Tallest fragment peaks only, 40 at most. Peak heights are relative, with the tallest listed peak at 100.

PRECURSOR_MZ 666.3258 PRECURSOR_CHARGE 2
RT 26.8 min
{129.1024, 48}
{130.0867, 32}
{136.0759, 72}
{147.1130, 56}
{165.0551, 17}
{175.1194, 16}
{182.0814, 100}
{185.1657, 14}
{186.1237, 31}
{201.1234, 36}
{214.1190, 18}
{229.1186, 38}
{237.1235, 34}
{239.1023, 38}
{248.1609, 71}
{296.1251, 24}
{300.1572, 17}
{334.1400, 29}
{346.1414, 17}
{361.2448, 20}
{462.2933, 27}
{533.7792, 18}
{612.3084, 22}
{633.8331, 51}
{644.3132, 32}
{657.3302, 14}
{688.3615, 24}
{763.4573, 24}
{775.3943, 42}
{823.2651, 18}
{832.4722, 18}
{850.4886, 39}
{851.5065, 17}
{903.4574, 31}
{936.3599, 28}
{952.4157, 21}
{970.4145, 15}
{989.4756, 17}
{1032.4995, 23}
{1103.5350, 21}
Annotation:
y1 +R 175.1194
y6 688.3615
y7 +S 775.3943
y8 +Q 903.4574
y9 +E 1032.4995
y10 +A 1103.5350
b2 +DL 229.1186
b3 +A 300.1572
a2 201.1234
prec-H2O++ 657.3302
ID: DLAEQSGVELDR
Posterior probability: 99%
Modified residues: none
Chemical formula: C54H90N16O23
Calculated mass: 1330.6365 Da
Error: +0.4 ppm
Bond coverage: 6 of 11
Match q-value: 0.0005
Residues whose order the peaks leave open: D1-L2, G7-D11

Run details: Conditions of this sample: organism: Mycobacterium smegmatis; material: cell lysate immunoprecipitate; treatment: anti-FLAG pull-down; time: 12 h growth. Protease: trypsin. These are HCD spectra acquired on orbitrap.